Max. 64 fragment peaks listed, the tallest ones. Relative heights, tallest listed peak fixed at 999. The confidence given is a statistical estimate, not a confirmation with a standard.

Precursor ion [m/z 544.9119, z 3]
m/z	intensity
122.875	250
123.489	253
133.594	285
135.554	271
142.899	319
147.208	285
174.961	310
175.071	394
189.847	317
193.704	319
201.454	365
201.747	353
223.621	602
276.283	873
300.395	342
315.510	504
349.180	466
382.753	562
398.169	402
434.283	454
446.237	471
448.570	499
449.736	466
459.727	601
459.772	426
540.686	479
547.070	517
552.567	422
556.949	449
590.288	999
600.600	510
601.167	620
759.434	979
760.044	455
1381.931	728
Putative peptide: DSSVHSQAGSSSGPSSR
Assignment confidence: uncertain
Alternative assignments: -
Assigned peaks: 175.071 is a2, 223.621 is y4++, 349.180 is y3, 398.169 is b8-NH3++, 446.237 is y4, 590.288 is y6

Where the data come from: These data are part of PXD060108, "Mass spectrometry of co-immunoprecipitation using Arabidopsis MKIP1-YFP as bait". Organism of origin: Arabidopsis thaliana. Soluble leaf proteins immunoprecipitated with anti-YFP µMACS beads; TCA precipitation, microwave trypsin digestion, optional Phoenix cleanup; nanoAcquity C18 90-min gradient, Q Exactive DDA top12 HCD; MaxQuant. Sample details: strain: Col-0; extract: anti-YFP co-immunoprecipitate. Digestion was done with trypsin. Spectrometer: Q Exactive. Peaks come from MaxQuant's processed lists, in which most multiply charged fragments are given as 1+.